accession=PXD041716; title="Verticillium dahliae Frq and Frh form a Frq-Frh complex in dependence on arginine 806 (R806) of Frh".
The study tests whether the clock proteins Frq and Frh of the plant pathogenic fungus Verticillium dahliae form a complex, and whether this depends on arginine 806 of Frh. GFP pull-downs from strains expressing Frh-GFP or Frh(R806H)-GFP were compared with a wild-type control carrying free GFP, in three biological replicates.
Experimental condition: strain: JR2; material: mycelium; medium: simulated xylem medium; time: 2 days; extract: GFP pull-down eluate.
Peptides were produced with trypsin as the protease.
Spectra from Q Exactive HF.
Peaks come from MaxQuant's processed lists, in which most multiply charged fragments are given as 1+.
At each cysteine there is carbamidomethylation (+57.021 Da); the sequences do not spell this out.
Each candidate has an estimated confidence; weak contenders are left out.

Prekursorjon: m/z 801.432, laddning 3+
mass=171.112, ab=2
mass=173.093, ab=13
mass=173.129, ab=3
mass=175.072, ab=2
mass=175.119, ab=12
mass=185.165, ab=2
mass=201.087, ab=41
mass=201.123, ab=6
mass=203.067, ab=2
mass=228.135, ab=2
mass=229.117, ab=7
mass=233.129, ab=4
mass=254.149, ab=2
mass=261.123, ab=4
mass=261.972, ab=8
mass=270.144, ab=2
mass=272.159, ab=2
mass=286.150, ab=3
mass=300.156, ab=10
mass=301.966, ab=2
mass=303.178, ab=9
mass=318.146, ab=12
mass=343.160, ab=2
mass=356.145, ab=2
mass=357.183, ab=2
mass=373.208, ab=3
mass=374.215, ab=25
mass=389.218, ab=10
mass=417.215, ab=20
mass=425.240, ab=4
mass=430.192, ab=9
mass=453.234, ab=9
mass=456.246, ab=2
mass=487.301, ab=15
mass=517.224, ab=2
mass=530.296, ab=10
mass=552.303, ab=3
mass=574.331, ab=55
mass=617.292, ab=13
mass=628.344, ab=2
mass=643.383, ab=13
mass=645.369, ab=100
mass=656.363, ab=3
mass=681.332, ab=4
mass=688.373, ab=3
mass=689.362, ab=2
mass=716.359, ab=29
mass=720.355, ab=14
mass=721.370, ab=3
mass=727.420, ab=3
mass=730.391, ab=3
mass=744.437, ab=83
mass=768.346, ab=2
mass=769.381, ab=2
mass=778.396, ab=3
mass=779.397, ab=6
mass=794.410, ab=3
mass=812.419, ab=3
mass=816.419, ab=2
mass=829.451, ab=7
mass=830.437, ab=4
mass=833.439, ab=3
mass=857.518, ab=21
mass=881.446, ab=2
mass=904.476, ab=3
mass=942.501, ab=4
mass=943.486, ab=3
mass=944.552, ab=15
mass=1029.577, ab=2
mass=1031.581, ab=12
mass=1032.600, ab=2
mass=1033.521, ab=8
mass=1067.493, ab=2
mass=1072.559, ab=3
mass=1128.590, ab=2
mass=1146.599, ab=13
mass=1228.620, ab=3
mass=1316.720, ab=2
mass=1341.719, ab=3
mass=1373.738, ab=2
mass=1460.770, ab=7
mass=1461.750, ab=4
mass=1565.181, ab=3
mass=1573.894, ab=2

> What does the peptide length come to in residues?
Number of residues: 24.

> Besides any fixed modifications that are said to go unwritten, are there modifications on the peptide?
Modifications to report: none.

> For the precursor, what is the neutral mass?
With 1.00728 as the proton mass, (m/z − 1.00728) × 3 = 2401.274 Da.

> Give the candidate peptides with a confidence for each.
* AEVPYGVLLSGGLDSSLVASIAQR (prob. 99%)

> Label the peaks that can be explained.
y6 645.369 | y7 744.437 | y5 574.331 | b2 201.087 | b7 716.359 | y3 374.215 | y8 857.518 | VPYG internal 417.215 | y4 487.301 | y9 944.552 | PYGVLL internal 643.383 | a2 173.093 | b6 617.292 | y1 175.119 | y10 1031.581 | PYG internal 318.146 | PYGVL internal 530.296 | b3 300.156 | y2 303.178 | b8 829.451 | y15 1460.770 | EV internal 229.117 | LS internal 201.123 | PY internal 261.123 | PY-CO internal 233.129 | y2-NH3 286.150 | LS-CO internal 173.129 | y14 1373.738 | y13 1316.720 | GGL internal 228.135 | GL internal 171.112 | a3 272.159 | DS internal 203.067 | y6-NH3 628.344 | GGLD internal 343.160 | SS internal 175.072

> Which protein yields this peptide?
asparagine synthase (glutamine-hydrolyzing) (BJF96_g2587, A0A2J8E0F2), residues 227 to 250.

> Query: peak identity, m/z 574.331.
You are looking at y5 at m/z 574.331, which corresponds to the last 5 residues (SIAQR), charge 1+.

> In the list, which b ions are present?
b2, b3, b6, b7 and b8.